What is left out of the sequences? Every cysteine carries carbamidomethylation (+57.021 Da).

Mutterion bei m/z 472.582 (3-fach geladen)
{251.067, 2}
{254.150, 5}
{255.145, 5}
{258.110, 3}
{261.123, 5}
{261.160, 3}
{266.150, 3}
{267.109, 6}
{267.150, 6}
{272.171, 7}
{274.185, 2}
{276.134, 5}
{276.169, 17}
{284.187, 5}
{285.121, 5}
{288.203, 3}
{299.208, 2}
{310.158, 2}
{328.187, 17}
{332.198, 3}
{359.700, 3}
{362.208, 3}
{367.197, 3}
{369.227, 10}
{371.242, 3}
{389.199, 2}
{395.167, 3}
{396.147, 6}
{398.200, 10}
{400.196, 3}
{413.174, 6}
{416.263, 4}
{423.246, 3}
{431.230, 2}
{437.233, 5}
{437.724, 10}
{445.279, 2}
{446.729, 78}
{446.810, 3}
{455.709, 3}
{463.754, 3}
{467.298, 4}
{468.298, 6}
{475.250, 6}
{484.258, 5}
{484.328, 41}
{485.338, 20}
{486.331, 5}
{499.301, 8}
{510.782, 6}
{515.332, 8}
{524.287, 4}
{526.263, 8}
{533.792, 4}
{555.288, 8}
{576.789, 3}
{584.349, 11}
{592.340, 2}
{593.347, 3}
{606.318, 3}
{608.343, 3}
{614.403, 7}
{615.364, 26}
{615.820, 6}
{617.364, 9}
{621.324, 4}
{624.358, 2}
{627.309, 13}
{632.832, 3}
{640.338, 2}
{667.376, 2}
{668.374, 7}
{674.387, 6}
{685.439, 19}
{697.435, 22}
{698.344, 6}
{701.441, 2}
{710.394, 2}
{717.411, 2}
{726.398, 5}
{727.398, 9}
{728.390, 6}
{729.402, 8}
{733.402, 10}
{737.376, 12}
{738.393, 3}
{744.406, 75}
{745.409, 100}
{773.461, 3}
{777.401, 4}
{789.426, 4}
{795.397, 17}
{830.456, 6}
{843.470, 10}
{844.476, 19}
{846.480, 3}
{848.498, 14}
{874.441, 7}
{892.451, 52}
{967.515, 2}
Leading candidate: TFFKPPATLQEH
Probability: 0.99
Other candidates: nothing close
Modifications: none
Elemental formula: C67H98N16O18
Theoretical neutral mass: 1414.7245 Da
Explained intensity: 28%
Backbone bonds with an ion: 8 of 11
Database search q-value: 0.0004
From protein: Chorismate synthase (aroC, A0AAE6KSR8)
Location: 288-299
Organism: Myxococcus xanthus
Peptide ends: one end was not made by the enzyme
Order taken from the database: T1-F3, E11-H12
Peaks accounted for:
285.121 y2
413.174 y3
526.263 y4
627.309 y5
698.344 y6
795.397 y7
398.200 y7++
892.451 y8
446.729 y8++
510.782 y9++
524.287 b4
359.700 b6++
789.426 b7
267.109 y2-H2O
395.167 y3-H2O
396.147 y3-NH3
777.401 y7-H2O
389.199 y7-H2O++
874.441 y8-H2O
437.724 y8-H2O++
437.233 b8-NH3++
266.150 PPA internal
367.197 PPAT internal
608.343 PPATLQ internal

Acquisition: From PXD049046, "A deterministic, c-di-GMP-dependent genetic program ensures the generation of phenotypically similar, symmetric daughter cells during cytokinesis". The sample comes from Myxococcus xanthus. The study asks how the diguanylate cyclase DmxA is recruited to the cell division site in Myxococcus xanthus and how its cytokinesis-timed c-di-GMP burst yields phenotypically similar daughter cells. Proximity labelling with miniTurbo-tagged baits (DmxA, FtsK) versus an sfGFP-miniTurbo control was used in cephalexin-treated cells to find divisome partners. Conditions of this sample: material: cells; treatment: biotin 100 µM and cephalexin 35 µg/ml; time: 4 h; medium: 1% CTT liquid medium; extract: streptavidin enrichment of biotinylated proteins, on-bead tryptic digest. Digestion protease: trypsin. Spectra from Orbitrap Exploris 480, fragmentation method HCD.